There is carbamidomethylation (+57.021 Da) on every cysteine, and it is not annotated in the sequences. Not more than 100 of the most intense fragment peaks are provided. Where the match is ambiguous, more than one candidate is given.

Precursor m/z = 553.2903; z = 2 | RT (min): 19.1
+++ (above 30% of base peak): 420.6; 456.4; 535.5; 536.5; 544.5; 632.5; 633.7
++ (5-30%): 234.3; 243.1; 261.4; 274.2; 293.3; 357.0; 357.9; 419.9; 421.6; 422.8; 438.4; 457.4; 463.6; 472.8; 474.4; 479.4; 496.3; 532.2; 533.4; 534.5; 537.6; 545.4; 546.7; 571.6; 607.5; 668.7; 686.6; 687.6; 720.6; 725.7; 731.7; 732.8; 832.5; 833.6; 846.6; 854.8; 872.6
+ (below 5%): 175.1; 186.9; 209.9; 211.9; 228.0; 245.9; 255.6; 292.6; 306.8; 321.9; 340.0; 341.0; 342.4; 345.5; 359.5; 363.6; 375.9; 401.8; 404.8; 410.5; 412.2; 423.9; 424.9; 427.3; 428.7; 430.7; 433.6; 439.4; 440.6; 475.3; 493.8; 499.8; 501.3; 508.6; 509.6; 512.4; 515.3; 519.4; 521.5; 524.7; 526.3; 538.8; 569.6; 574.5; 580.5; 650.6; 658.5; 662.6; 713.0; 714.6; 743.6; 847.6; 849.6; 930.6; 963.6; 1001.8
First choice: DGTTVVIGESK
Reliability: firm
Calculated monoisotopic mass: 1104.5663 Da | Bonds covered: 6 of 10 | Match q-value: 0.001 | From protein: Thioredoxin-like fold domain-containing protein (SLIV_27370, A0ABM5R7T8) | Residues: 81-91 | Organism: Streptomyces lividans | Neutral mass: 1104.566 Da | Stretches of unproven order: D1-T3, I7-G8, S10-K11
Ion assignments: y2+ 234.3; b3+ 274.2; b5-H2O+ 456.4; b5-H2O+ isotope 457.4; b5+ 474.4; b5+ isotope 475.3; y5+ 533.4; precursor-H2O++ 544.5; y6+ 632.5; y7-NH3+ 714.6; y7+ 731.7; y7+ isotope 732.8; b8+ 743.6; y8+ 832.5; b9+ 872.6

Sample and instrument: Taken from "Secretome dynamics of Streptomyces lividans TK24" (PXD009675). Sample: Streptomyces lividans TK24. Recorded for this sample: strain: TK24; material: culture supernatant (secretome); medium: minimal medium; time: late-log exponential phase; method: in-solution digestion. For digestion, trypsin was used. Frag. method: CID. The fragment scans are low resolution (about ±0.5 m/z).